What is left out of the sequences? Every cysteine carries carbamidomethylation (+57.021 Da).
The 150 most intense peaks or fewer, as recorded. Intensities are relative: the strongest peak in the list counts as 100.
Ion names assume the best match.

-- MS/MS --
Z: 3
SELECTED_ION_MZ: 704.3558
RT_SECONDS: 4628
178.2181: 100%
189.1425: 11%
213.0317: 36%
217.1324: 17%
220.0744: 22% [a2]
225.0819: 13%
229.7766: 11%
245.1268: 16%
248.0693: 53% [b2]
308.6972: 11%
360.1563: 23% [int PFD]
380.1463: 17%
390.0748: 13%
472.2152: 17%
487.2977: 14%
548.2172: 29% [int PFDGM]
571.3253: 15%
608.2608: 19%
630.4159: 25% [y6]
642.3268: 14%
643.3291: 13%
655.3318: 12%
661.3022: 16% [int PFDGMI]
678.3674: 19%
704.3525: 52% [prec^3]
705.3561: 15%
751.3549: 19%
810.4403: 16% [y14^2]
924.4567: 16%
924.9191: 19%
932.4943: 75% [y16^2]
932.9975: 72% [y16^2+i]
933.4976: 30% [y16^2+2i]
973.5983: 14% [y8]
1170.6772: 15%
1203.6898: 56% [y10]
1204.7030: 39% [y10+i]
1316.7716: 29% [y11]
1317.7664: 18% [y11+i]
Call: SCPFDGMITETK(+114.04)GTVLIK
How sure: fairly confident
Close rivals: SCPFDGMITETKGTVLIK(+114.04) - doubtful
Modified residues: a diglycine remnant of ubiquitin on K12
Chemical formula: C91H151N23O30S2
Monoisotopic mass: 2110.0439 Da
Mass error: +0.8 ppm
Source protein: T-complex protein 1 subunit theta (CCT8, P50990)
Protein positions: 243-260
Organism: Homo sapiens
Specificity: one end was not made by the enzyme

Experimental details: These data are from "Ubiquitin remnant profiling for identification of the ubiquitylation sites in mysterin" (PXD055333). Organism(s): Homo sapiens. Experimental condition: strain: HEK293T; material: cells; genotype: mysterin ATPase mutant (K2426A/K2775A) overexpression; extract: K-ε-GG ubiquitin remnant peptide enrichment. The protease used was trypsin. Fragmentation: HCD; instrument: Orbitrap Fusion Lumos.